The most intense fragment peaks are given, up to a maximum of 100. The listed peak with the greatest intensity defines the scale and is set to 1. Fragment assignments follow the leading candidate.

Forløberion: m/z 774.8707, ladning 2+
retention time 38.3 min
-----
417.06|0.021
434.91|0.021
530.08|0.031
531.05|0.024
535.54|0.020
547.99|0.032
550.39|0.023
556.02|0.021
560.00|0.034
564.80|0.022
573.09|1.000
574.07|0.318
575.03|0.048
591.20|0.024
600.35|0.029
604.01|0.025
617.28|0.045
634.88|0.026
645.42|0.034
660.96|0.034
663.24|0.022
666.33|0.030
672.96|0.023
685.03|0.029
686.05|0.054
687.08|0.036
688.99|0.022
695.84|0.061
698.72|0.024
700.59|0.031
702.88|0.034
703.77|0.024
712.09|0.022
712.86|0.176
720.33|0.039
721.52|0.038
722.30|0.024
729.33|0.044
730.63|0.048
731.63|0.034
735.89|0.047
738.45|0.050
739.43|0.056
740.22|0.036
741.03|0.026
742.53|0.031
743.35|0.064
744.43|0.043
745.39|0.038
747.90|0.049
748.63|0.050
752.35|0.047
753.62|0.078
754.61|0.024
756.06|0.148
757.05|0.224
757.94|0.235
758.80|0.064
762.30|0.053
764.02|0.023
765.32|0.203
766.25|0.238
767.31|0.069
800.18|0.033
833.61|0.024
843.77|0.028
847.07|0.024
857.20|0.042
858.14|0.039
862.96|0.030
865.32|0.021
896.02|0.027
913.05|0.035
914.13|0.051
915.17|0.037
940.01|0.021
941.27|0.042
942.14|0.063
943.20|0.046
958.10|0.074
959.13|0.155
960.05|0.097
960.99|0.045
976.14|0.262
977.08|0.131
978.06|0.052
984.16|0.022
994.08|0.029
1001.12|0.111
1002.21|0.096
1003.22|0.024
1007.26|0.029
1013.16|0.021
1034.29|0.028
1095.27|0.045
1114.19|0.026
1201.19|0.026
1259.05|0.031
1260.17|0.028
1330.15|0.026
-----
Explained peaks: 573.09 -> y5; 574.07 -> y5 13C; 976.14 -> b9; 959.13 -> b9-NH3; 977.08 -> b9 13C; 1001.12 -> y9; 960.05 -> b9-NH3 13C; 686.05 -> y6; 914.13 -> y8; 915.17 -> y8 13C; 800.18 -> y7; 547.99 -> b5; 434.91 -> b4
Sequence: AM(ox)ESISNNIPSVDR
Assignment confidence: 99%
PTMs: oxidation on M2; Calculated mass: 1547.7250 Da; Mass error: +1.2 ppm; Explained intensity: 36%; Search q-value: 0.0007; Peptide ends: one end was not made by the enzyme; Order not fixed by the main ion series: A1-S4, P10-R14

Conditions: The proteins were cleaved with trypsin. Fragmentation was done with CID. MS2 resolution: low (0.5 m/z tolerance).